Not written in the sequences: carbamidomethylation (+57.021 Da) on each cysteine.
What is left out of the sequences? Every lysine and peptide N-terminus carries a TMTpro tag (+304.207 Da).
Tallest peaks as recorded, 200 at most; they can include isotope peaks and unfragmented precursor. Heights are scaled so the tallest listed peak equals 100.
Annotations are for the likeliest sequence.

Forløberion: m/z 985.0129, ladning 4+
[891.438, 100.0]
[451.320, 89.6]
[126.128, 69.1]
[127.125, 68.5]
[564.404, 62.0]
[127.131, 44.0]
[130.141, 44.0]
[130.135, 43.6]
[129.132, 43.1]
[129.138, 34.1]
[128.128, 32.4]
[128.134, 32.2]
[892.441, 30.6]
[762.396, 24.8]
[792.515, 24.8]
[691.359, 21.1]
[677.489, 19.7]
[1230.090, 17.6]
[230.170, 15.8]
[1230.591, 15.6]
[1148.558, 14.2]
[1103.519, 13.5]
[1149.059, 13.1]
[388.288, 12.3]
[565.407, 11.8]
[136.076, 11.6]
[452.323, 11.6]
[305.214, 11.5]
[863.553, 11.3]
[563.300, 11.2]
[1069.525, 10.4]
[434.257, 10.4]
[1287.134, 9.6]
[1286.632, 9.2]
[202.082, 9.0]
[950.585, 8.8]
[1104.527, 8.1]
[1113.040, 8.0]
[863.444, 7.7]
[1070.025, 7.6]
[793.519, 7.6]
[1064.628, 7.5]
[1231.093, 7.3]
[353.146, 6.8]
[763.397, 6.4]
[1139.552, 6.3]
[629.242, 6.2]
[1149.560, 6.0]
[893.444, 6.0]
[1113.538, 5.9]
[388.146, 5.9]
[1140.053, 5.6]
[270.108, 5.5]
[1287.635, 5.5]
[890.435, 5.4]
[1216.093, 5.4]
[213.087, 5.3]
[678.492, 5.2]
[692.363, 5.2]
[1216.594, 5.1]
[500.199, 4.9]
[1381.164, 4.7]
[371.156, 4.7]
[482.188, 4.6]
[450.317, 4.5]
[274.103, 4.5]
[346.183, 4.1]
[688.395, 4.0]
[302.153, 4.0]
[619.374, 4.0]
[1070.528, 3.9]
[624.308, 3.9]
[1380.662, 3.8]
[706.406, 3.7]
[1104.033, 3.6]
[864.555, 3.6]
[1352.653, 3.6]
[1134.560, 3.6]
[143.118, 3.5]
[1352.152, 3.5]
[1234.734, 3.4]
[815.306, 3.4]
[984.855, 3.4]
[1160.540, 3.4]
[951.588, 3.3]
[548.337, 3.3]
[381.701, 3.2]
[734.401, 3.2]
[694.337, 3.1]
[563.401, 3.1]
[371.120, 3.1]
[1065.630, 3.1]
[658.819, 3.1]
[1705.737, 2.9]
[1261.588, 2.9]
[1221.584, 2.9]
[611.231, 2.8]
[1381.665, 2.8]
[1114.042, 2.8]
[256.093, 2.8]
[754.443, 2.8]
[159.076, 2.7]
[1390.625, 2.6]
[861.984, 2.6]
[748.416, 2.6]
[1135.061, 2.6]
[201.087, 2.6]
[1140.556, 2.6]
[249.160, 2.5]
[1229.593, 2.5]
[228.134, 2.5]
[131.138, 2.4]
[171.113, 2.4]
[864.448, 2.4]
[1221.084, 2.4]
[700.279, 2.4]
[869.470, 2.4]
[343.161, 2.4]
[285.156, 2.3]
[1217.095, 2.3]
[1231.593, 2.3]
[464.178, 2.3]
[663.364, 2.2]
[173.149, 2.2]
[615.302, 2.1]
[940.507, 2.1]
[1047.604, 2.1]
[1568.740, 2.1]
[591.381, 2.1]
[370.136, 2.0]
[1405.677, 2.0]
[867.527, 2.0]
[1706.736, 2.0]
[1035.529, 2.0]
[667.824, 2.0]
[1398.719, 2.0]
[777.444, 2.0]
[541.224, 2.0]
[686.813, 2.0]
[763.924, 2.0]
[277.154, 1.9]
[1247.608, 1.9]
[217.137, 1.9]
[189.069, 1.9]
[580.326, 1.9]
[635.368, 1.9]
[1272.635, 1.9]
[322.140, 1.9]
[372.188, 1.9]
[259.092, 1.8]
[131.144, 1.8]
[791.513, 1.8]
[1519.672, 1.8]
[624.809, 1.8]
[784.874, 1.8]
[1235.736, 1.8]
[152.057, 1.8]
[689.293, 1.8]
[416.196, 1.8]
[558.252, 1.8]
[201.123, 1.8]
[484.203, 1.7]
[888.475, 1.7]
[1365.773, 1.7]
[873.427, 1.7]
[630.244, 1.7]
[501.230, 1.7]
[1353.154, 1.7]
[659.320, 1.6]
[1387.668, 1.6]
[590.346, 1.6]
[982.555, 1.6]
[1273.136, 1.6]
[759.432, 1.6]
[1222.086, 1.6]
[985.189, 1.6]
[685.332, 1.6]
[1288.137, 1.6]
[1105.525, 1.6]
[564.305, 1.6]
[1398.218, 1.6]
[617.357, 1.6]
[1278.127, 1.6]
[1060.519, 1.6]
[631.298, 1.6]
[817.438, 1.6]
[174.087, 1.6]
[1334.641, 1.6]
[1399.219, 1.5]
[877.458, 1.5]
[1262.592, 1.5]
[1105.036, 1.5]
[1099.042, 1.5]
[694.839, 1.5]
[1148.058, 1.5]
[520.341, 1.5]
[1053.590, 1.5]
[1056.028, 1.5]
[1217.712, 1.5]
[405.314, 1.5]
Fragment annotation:
451.320	y1
564.404	y2
677.489	y3
792.515	y4
863.553	y5
950.585	y6
1064.628	y7
1234.734	y9
1365.773	y10
434.257	b1
563.300	b2
691.359	b3
762.396	b4
891.438	b5
1103.519	b7
1160.540	b8
1261.588	b9
1390.625	b10
1519.672	b11
1705.737	b13
1069.525	b14^2+
1113.040	b15^2+
1148.558	b16^2+
1230.090	b17^2+
1286.632	b18^2+
1352.152	b19^2+
1380.662	b20^2+
1047.604	y7-17
1217.712	y9-17
873.427	b5-18
1060.519	b14-18^2+
1139.552	b16-18^2+
1221.084	b17-18^2+
1278.127	b18-17^2+
663.364	a3
734.401	a4
863.444	a5
143.118	internal GL-28
159.076	internal GT
171.113	internal GL
174.087	internal NS-28
189.069	internal MG
201.087	internal AE
202.082	internal NS
213.087	internal PD
228.134	internal LN
249.160	internal YL-28
256.093	internal DGT-18
259.092	internal EE
270.108	internal PDG
274.103	internal DGT
277.154	internal YL
285.156	internal GLN
302.153	internal LMG
322.140	internal SAY
371.156	internal PDGT
372.188	internal GLNS
388.146	internal NSAD
416.196	internal MGLN
500.199	internal PDGTE
520.341	internal KS
548.337	internal DK
591.381	internal KSA
617.357	internal DKS-18
619.374	internal ADK
629.242	internal PDGTEE
635.368	internal DKS
706.406	internal ADKS
748.416	internal EADK
754.443	internal KSAY
136.076	imm. Y
305.214	tag ion
126.128	reporter ion
127.125	reporter ion
127.131	reporter ion
128.128	reporter ion
128.134	reporter ion
129.132	reporter ion
129.138	reporter ion
130.135	reporter ion
130.141	reporter ion
131.138	reporter ion
131.144	reporter ion
452.323	y1 isotope
564.305	b2 isotope
565.407	y2 isotope
630.244	internal PDGTEE isotope
678.492	y3 isotope
692.363	b3 isotope
763.397	b4 isotope
793.519	y4 isotope
864.448	a5 isotope
864.555	y5 isotope
892.441	b5 isotope
893.444	b5 2nd isotope
951.588	y6 isotope
1065.630	y7 isotope
1070.025	b14^2+ isotope
1070.528	b14^2+ 2nd isotope
1104.527	b7 isotope
1105.525	b7 2nd isotope
1113.538	b15^2+ isotope
1114.042	b15^2+ 2nd isotope
1140.053	b16-18^2+ isotope
1140.556	b16-18^2+ 2nd isotope
1149.059	b16^2+ isotope
1149.560	b16^2+ 2nd isotope
1221.584	b17-18^2+ isotope
1222.086	b17-18^2+ 2nd isotope
1230.591	b17^2+ isotope
1231.093	b17^2+ 2nd isotope
1231.593	b17^2+ 3rd isotope
1235.736	y9 isotope
1262.592	b9 isotope
1287.134	b18^2+ isotope
1287.635	b18^2+ 2nd isotope
1288.137	b18^2+ 3rd isotope
1352.653	b19^2+ isotope
1353.154	b19^2+ 2nd isotope
1381.164	b20^2+ isotope
1381.665	b20^2+ 2nd isotope
1706.736	b13 isotope
Sequences that fit:
1. EEQAEPDGTEEADKSAYLMGLNSADLLK | near certain, 99%
Modifications: only the fixed ones
Matched intensity: 86%
Bond coverage: 25 of 27
Order not fixed by the main ion series: P6-D7, A12-D13

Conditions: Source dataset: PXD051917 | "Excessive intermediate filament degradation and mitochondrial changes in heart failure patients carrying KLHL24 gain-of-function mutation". Biological source: Homo sapiens. The protease here was trypsin. MS2 spectra: HCD, acquired on Orbitrap Exploris 480.